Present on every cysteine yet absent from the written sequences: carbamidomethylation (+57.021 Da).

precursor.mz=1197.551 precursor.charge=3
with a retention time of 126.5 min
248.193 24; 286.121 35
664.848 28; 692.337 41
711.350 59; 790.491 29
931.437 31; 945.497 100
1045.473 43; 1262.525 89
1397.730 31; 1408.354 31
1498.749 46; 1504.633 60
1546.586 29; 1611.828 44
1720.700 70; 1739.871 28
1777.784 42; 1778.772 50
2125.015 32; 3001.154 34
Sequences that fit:
1. TTGTLRDLSPQNLVDCVSENQGCGGGYMTNAFK | strong, 90%
Theoretical neutral mass: 3589.6236 Da | Cleavages seen: 9 of 32 | Protein match: Cathepsin K (CTSK, A0A671VMA2) | Protein positions: 156-188 | Neutral mass: 3589.631 Da | Order taken from the database: T1-S9, P10-L13, V14-D15, C16-V17, S18-E19, N20-Q21, G22-C23, G26-Y27, M28-K33
Labelled peaks: 711.350 [y6], 931.437 [y8], 1045.473 [y10], 1262.525 [y12], 1504.633 [y14], 1720.700 [y16], 945.497 [b9], 1397.730 [b13], 1611.828 [b15]

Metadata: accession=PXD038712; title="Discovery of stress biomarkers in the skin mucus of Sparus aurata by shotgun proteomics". Biological source: Sparus aurata. Recorded for this sample: material: skin mucus; treatment: hypoxia. The protease here was trypsin. Data acquired on Q Exactive.